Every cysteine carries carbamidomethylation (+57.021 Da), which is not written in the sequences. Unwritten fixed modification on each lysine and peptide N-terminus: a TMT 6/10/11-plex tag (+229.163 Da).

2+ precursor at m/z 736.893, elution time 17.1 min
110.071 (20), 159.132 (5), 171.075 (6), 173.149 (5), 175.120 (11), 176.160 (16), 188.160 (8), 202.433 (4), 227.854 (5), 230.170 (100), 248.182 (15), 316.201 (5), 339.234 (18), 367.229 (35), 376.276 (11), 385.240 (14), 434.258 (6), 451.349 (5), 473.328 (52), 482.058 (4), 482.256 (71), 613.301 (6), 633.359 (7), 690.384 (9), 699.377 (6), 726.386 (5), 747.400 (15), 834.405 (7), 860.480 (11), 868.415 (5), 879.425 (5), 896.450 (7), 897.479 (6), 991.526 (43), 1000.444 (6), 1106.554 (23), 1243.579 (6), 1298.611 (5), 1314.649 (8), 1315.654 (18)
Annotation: imm H (110.071) | intact tag (230.170) | a1+ (339.234) | b1+ (367.229) | y1+ (376.276) | y2+ (473.328) | b2+ (482.256) | b3+ (613.301) | y3+ (633.359) | y4+ (690.384) | b4+ (726.386) | y5+ (747.400) | y6+ (860.480) | y7+ (991.526) | y8+ (1106.554)
Proposed sequence: HN(+0.98)MLGGCPK - very high
Modifications: deamidation on N2; Chemical formula: C57[13C]8H107N15[15N]2O17S2

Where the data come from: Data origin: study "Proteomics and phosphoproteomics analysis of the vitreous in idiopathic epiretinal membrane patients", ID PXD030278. Taxon: Homo sapiens. The study characterizes the vitreous proteome and phosphoproteome of patients with idiopathic epiretinal membrane, compared with patients with idiopathic macular hole as controls, to find fibrosis-related biomarkers and therapeutic targets. Samples were TMT-labelled and pooled, with parallel reaction monitoring used for verification. Sample conditions: material: vitreous humor. Digestion: trypsin. The measurements used Orbitrap Exploris 480 as the mass spectrometer and HCD for fragmentation.